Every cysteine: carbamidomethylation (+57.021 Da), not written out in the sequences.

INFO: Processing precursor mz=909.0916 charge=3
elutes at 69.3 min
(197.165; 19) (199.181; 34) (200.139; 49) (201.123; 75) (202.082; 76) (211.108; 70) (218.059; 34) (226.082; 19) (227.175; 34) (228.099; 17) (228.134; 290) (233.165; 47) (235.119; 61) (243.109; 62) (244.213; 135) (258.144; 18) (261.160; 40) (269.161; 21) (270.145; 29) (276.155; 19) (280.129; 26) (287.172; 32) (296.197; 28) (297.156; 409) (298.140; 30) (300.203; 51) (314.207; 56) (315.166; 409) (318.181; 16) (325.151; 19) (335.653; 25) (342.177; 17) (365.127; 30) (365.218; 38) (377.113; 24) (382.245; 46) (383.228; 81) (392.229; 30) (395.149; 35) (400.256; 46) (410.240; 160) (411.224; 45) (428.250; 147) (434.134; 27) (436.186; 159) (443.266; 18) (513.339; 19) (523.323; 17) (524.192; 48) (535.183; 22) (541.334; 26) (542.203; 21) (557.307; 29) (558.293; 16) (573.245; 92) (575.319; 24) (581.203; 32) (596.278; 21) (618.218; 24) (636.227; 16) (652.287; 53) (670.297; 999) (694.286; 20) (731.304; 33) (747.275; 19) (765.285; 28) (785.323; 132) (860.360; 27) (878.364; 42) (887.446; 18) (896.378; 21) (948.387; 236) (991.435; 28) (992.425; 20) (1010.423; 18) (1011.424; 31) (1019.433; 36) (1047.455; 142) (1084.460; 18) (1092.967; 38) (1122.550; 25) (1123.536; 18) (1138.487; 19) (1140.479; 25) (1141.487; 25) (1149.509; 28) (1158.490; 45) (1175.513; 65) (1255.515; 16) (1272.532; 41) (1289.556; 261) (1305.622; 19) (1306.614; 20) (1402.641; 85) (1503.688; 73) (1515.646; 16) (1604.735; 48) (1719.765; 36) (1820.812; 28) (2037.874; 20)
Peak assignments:
276.155	y2
436.186	y3
573.245	y4
670.297	y5
335.653	y5^2
785.323	y6
948.387	y7
1047.455	y8
1175.513	y9
1289.556	y10
1402.641	y11
1503.688	y12
1604.735	y13
1719.765	y14
1820.812	y15
2037.874	y17
1019.433	y17^2
1092.967	y18^2
1149.509	y19^2
228.134	b2
315.166	b3
428.250	b4
541.334	b5
258.144	y2-H2O
652.287	y5-H2O
1158.490	y9-NH3
1272.532	y10-NH3
1010.423	y17-H2O^2
1084.460	y18-NH3^2
211.108	b2-NH3
297.156	b3-H2O
298.140	b3-NH3
410.240	b4-H2O
411.224	b4-NH3
523.323	b5-H2O
887.446	b8-H2O
1305.622	b12-H2O
200.139	a2
287.172	a3
400.256	a4
513.339	a5
199.181	int IL-CO
201.123	int SI
202.082	int NS
218.059	int GC
227.175	int IL
233.165	int LF-CO
235.119	int PH
243.109	int NQ
261.160	int LF
296.197	int SIL-H2O
314.207	int SIL
318.181	int LFG
342.177	int NQV
365.127	int FGC
377.113	int CTD
395.149	int PHC
434.134	int GCTD
524.192	int PHCE
1306.614	b12-H2O isotope
Putative peptide: INSILFGCTDTTINQVYDPHCEK (prob. 99%)
Chemical formula: C117H181N31O40S2
Calculated mass: 2724.2524 Da
Share of listed intensity explained: 82%
Cleavages seen: 19 of 22
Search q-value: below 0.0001
Source protein: Uncharacterized protein (EHI_178650, C4LUS9)
Residues: 448-470
Taxon: Entamoeba histolytica
Neutral mass: 2724.253 Da

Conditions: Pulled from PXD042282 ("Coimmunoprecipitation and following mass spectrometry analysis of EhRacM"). The sample originates from Entamoeba histolytica HM-1:IMSS. Sample conditions: strain: HM-1:IMSS; material: trophozoites; genotype: empty vector (pEhEx-HA mock); treatment: DSP crosslinking; medium: BIS medium; extract: anti-HA co-immunoprecipitation eluate. The peptides come from proteins digested with trypsin. MS/MS acquired on Orbitrap Fusion Lumos.